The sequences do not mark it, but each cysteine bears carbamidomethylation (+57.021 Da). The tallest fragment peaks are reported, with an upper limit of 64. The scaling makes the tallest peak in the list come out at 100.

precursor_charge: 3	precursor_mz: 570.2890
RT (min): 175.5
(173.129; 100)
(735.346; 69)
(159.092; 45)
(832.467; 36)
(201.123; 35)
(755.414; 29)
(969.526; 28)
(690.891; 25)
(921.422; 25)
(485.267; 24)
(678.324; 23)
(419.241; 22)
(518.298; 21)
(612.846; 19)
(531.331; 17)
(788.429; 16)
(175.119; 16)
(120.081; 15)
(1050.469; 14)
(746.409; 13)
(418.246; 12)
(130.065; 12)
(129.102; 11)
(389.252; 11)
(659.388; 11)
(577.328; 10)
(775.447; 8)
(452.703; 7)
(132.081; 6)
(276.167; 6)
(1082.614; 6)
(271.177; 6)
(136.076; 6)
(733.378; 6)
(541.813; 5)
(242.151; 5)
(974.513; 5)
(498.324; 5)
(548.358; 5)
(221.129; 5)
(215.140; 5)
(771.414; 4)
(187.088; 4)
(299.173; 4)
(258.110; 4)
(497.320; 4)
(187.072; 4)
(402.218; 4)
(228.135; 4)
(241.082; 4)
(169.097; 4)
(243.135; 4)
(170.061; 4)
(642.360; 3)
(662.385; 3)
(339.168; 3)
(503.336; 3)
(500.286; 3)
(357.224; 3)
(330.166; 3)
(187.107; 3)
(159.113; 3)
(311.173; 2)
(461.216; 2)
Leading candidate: no peptide assigned
Measured neutral mass: 1707.845 Da

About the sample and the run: Cleavage enzyme: trypsin. Precursors were fragmented using HCD; instrument: Q Exactive.